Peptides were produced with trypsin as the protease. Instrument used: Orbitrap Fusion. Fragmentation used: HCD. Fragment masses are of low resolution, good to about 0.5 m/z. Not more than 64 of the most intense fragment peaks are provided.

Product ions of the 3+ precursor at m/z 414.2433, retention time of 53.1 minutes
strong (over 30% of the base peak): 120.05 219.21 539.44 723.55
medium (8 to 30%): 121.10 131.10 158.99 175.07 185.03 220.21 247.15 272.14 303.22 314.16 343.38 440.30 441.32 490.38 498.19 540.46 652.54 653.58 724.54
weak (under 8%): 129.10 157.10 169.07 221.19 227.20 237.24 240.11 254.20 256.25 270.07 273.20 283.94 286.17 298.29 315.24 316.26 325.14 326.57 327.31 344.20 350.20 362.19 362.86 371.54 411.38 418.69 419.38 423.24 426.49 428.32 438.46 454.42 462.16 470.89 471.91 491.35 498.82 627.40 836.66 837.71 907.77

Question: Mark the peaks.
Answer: y1 = 175.07, y2 = 303.22, y3 = 440.30, y4 = 539.44, y5 = 652.54, y6 = 723.55, y7 = 836.66, y8 = 907.77, y8^2+ = 454.42, y9^2+ = 498.19, b2 = 247.15, y3-NH3 = 423.24, b3-H2O = 316.26, a2 = 219.21, immonium F = 120.05, y3 isotope = 441.32, y4 isotope = 540.46

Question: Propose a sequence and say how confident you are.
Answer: FVSALALVHQR (prob. 99%)

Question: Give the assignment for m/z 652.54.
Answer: What appears at m/z 652.54 is y5, namely the last 5 residues (LVHQR), charge 1+.

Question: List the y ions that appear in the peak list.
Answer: y1, y2, y3, y4, y5, y6, y7, y8 and y9.

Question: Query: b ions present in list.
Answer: b2.